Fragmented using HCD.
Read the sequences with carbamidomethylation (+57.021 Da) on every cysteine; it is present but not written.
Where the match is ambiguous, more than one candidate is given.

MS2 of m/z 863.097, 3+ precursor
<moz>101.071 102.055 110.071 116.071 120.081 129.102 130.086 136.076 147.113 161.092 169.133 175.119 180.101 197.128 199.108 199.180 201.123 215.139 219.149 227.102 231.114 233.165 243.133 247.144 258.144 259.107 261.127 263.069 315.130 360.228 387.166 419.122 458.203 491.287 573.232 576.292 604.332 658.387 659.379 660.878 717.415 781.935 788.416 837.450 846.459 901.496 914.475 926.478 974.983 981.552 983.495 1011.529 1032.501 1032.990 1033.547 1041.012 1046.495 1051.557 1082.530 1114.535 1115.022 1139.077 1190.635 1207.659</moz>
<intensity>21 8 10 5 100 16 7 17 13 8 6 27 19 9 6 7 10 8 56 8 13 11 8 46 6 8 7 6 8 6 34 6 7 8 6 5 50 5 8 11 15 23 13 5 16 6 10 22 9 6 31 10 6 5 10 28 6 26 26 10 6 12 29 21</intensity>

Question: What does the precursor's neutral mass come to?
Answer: The value is 2586.269 Da, the product of (m/z − 1.00728) and 3.

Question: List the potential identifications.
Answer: VFIM[Oxidation]DNCEELIPEYLNFIRGV, 0.90

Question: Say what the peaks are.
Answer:
* 981.552 = y8
* 491.287 = y8²⁺
* 1207.659 = y10
* 604.332 = y10²⁺
* 660.878 = y11²⁺
* 717.415 = y12²⁺
* 781.935 = y13²⁺
* 846.459 = y14²⁺
* 926.478 = y15²⁺
* 983.495 = y16²⁺
* 1041.012 = y17²⁺
* 1114.535 = y18²⁺
* 247.144 = b2
* 360.228 = b3
* 1190.635 = y10-NH3
* 837.450 = y14-H2O²⁺
* 974.983 = y16-NH3²⁺
* 1032.501 = y17-NH3²⁺
* 1082.530 = y18-CH4SO²⁺
* 219.149 = a2
* 199.108 = internal PE-CO
* 227.102 = internal PE
* 261.127 = internal IM[Oxidation]
* 263.069 = internal M[Oxidation]D
* 102.055 = immonium E
* 120.081 = immonium F
* 136.076 = immonium Y

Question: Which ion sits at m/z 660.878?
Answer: What appears at m/z 660.878 is y11²⁺, namely the last 11 residues (IPEYLNFIRGV), charge 2+.